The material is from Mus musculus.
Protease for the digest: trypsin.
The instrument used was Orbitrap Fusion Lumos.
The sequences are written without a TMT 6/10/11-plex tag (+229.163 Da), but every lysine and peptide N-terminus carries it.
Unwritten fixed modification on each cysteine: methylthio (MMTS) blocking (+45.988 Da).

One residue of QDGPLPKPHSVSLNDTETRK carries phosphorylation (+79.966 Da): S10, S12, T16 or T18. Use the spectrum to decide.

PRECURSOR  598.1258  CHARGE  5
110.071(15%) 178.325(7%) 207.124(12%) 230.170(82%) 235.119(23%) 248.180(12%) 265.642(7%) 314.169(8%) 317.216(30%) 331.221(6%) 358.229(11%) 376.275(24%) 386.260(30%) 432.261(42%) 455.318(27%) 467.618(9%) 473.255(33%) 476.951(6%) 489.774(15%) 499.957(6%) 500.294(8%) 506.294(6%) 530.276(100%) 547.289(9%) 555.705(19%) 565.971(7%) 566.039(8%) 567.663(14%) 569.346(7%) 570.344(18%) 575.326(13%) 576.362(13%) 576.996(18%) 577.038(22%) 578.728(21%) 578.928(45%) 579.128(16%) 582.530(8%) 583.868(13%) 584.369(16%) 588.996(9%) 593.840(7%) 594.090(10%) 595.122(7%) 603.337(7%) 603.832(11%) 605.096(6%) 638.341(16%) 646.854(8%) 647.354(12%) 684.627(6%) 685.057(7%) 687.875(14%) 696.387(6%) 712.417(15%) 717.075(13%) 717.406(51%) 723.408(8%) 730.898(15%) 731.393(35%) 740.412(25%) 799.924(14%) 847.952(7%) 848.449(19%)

The ion evidence from y9++ at 646.854 and y10++ at 696.387 matches a modified S10 and not a modification on S12. Evidence: y5++ at 432.261, y6++ at 489.774 and y9++ at 646.854. Fits S10. Does not fit T16. A fit to y3++ at 317.216, y5++ at 432.261 and y6++ at 489.774 is obtained with S10 and not with T18. The modified site is S10, giving QDGPLPKPHS(+79.97)VSLNDTETRK.

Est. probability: 90%
Could also be: QDGPLPKPHSVS(+79.97)LNDTETRK | 10%
Interpreted peaks (top candidate):
mz,ion
110.071,imm(H)
230.170,tag ion
317.216,y3++
358.229,b1+
376.275,y1+
432.261,y5++
473.255,b2+
476.951,b9+++
489.774,y6++
530.276,b3+
603.337,y8++
638.341,y9-NH3++
646.854,y9++
647.354,y9++ 13C
687.875,y10-NH3++
696.387,y10++
712.417,a5+
730.898,y11-H3PO4++
740.412,b5+
847.952,b11++